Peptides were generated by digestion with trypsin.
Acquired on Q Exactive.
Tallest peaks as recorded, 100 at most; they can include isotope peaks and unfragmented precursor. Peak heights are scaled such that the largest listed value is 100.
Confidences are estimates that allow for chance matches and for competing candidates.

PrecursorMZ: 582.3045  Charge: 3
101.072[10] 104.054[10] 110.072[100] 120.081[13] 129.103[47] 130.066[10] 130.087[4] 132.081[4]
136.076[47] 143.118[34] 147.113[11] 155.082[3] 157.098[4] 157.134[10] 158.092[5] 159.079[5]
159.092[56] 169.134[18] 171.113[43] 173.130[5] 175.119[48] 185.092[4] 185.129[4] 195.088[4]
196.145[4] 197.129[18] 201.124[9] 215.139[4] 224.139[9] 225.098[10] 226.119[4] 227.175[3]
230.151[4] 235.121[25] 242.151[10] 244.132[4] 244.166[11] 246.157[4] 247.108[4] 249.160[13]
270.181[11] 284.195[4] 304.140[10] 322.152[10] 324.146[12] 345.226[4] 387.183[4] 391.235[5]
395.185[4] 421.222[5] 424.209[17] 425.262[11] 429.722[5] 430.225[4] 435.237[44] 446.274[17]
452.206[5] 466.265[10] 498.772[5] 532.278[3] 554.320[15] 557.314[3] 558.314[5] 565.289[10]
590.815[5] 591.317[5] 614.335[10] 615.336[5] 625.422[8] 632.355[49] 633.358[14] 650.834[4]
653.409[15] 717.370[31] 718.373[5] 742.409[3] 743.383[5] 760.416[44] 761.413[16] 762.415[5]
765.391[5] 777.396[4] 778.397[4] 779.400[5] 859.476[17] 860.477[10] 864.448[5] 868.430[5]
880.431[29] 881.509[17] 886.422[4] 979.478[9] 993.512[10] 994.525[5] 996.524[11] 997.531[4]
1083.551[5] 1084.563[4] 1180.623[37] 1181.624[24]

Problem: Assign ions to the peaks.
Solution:
- 175.12: y1
- 246.16: y2
- 345.23: y3
- 446.27: y4
- 632.36: y5
- 760.42: y6
- 859.48: y7
- 996.52: y8
- 498.77: y8^2
- 1083.55: y9
- 1180.62: y10
- 590.82: y10^2
- 171.11: b2
- 242.15: b3
- 565.29: b5
- 886.42: b8
- 158.09: y1-17
- 614.34: y5-18
- 742.41: y6-18
- 743.38: y6-17
- 650.83: y11-17^2
- 779.40: y13-17^2
- 224.14: b3-18
- 868.43: b8-18
- 777.40: b14-17^2
- 143.12: a2
- 157.10: int(PS-28)
- 173.13: int(TV-28)
- 185.09: int(PS)
- 201.12: int(TV)
- 225.10: int(SH)
- 235.12: int(HP)
- 304.14: int(HPS-18)
- 322.15: int(HPS)
- 324.15: int(WH)
- 395.19: int(AWH)
- 421.22: int(PSHV)
- 452.21: int(GAWH)
- 101.07: Imm-Q
- 110.07: Imm-H
- 159.09: Imm-W
- 591.32: y10^2 13C
- 615.34: y5-18 13C
- 633.36: y5 13C
- 761.41: y6 13C
- 762.42: y6 13C2
- 860.48: y7 13C
- 997.53: y8 13C
- 1084.56: y9 13C
- 1181.62: y10 13C

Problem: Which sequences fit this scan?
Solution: IGAWHPSHVQWTVAR
ID confidence: 0.99

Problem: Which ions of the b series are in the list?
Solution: b2, b3, b5 and b8.

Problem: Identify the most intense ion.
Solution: m/z 110.072 is due to Imm-H, that is, the immonium ion of histidine.